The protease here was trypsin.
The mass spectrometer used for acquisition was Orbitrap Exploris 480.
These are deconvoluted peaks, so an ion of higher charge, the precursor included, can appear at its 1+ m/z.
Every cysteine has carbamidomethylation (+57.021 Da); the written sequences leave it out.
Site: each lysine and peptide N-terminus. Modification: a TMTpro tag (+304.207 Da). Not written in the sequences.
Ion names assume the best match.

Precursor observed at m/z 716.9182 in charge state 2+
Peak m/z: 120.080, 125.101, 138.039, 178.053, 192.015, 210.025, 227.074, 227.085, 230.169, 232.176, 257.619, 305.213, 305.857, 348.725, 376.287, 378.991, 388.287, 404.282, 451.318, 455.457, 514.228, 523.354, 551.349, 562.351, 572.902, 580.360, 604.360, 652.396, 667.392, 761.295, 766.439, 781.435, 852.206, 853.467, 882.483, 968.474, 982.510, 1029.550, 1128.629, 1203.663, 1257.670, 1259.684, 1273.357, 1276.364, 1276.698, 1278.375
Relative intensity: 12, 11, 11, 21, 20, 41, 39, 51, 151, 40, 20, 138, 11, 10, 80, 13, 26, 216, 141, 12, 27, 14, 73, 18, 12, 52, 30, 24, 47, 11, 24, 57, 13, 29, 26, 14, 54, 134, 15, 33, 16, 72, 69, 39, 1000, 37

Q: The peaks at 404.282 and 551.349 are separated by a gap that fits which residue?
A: Spacing 147.067 -> phenylalanine (F), residue mass 147.068.

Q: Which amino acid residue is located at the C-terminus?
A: Lysine (K)

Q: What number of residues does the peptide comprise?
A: The peptide is 7 residues long.

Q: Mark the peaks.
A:
451.32 y_1 +K
580.36 y_2 +E
667.39 y_3 +S
781.44 y_4 +N
882.48 y_5 +T
1029.55 y_6 +F
404.28 b_1 +V
551.35 b_2 +F
652.40 b_3 +T
766.44 b_4 +N
853.47 b_5 +S
982.51 b_6 +E
562.35 y_2-H2O
376.29 a_1
523.35 a_2
120.08 imm F
305.21 whole tag

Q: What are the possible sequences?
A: VFTNSEK (high, 99%)

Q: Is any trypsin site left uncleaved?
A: Missed cleavages: none.

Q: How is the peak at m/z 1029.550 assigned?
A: m/z 1029.550 is due to y_6, that is, the last 6 residues (FTNSEK), charge 1+.